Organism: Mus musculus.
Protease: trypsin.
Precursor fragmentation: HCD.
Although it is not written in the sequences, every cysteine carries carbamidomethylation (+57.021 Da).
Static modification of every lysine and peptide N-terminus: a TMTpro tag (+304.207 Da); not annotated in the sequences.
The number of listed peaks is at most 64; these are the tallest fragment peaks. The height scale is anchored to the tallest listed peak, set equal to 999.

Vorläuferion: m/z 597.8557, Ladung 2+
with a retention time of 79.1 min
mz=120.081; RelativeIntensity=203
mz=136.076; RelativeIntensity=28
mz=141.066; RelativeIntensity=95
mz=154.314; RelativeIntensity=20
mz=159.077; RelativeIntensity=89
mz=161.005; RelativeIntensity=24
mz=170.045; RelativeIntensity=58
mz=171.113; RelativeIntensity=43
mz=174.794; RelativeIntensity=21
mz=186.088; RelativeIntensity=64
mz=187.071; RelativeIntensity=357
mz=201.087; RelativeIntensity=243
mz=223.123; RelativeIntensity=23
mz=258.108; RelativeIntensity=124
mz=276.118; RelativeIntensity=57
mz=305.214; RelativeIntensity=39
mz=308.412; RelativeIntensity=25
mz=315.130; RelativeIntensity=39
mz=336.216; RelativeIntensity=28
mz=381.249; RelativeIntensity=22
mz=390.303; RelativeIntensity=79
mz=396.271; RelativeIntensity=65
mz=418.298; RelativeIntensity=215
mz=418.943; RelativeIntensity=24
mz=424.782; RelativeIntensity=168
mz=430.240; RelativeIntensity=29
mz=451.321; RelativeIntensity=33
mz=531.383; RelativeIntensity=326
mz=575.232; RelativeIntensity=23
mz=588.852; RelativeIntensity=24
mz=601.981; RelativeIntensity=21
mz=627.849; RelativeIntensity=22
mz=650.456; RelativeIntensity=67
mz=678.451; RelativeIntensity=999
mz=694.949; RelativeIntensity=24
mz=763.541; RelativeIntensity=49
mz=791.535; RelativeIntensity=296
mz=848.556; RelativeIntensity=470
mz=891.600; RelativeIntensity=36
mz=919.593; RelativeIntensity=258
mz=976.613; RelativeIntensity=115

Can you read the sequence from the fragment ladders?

The precursor has m/z 597.8557 and charge 2+, which gives a neutral mass of 1193.697 Da.

In the b series, reading runs from the N-terminus and begins at a proton (1.007):
b1 418.298: +417.291 = L/I with the terminal +304.21
b2 531.383: +113.085 = L/I
b3 678.451: +147.068 = F
b4 791.535: +113.084 = L/I
b5 848.556: +57.021 = G
b6 919.593: +71.037 = A
b7 976.613: +57.020 = G
End of the b ladder to MH+ - H2O: 200.08 = a gap consistent with A + E

Sequence with mass gaps: LLFLGAG[200.08]. I and L are not distinguished.

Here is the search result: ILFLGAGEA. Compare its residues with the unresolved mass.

- EA: calculated 200.080, observed 200.08
Total: 1193.698 Da calculated, 1193.697 Da from the precursor.

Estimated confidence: secure, 99%
Fragment assignments: 276.118 (y3 +GEA); 418.298 (b1 +I); 531.383 (b2 +L); 678.451 (b3 +F); 791.535 (b4 +L); 848.556 (b5 +G); 919.593 (b6 +A); 976.613 (b7 +G); 201.087 (y2-H2O); 258.108 (y3-H2O); 390.303 (a1); 650.456 (a3); 763.541 (a4); 891.600 (a6); 588.852 (precursor-H2O++); 159.077 (int(GE-CO)); 171.113 (int(LG)); 186.088 (int(GAG)); 187.071 (int(GE)); 315.130 (int(GAGE)); 120.081 (imm. F); 305.214 (whole tag)